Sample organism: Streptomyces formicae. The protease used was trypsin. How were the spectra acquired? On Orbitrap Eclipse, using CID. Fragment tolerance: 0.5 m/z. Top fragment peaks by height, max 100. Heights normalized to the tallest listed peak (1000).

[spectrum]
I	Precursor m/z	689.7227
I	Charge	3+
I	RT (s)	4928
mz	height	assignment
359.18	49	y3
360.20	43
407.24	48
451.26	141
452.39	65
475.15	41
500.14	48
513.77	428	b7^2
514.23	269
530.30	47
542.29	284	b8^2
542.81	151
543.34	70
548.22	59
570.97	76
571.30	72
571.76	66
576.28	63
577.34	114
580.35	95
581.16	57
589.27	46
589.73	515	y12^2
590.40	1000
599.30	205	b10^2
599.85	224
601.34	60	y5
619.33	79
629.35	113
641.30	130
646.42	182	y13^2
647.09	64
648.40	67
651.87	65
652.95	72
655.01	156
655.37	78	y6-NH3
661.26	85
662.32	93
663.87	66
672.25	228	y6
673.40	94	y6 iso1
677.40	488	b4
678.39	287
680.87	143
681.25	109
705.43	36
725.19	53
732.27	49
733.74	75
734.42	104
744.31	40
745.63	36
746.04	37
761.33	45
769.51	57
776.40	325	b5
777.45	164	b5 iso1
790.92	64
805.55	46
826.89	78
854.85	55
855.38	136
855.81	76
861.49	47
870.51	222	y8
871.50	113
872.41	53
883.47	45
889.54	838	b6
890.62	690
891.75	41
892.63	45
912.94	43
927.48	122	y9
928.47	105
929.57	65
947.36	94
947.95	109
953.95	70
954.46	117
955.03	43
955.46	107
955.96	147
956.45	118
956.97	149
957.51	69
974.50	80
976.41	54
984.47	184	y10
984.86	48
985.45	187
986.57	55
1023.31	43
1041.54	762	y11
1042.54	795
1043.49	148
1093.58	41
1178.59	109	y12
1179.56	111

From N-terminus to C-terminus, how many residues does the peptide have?
18 residues in total.

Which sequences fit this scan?
(+304.21)-GLSDVLHGGGPTALEALR (99%)